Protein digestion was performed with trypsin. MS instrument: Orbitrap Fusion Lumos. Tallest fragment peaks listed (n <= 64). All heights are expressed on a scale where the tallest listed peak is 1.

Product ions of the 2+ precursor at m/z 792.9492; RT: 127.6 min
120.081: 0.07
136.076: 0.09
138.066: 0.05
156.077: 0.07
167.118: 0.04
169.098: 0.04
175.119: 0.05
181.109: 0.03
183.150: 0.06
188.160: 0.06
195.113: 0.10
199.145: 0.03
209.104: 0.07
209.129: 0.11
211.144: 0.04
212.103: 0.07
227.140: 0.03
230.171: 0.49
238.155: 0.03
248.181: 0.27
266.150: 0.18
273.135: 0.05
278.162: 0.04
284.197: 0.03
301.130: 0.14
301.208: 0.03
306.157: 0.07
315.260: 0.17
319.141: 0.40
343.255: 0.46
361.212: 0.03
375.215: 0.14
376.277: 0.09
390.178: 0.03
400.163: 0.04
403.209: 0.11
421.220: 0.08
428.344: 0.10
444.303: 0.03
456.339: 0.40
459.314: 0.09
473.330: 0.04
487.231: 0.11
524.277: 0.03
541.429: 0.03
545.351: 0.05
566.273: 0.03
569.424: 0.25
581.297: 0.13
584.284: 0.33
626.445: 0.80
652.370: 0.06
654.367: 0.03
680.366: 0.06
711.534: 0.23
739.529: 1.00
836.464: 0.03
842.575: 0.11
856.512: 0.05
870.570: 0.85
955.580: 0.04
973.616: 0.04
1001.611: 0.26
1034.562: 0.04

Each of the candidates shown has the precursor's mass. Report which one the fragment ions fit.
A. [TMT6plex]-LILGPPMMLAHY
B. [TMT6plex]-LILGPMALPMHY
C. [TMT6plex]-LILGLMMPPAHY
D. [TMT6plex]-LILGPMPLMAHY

Best fit: C
Tally of matched b and y ions: 6 for A, 5 for B, 11 for C and 6 for D.

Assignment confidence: very high
Peaks accounted for: 739.53 (b5), 870.57 (b6), 626.45 (b4), 230.17 (intact tag), 343.26 (b1), 456.34 (b2), 319.14 (y2), 584.28 (y5), 1001.61 (b7), 569.42 (b3), 711.53 (a5), 266.15 (internal PPA), 315.26 (a1), 301.13 (y2-H2O), 842.58 (a6), 487.23 (y4), 403.21 (internal PPAH), 195.11 (internal PP), 428.34 (a2), 136.08 (Y immonium), 209.10 (internal AH), 306.16 (internal PAH), 167.12 (internal PP-CO), 973.62 (a7), 169.10 (internal PA), 541.43 (a3), 390.18 (y3), 284.20 (internal ILG), 181.11 (internal AH-CO)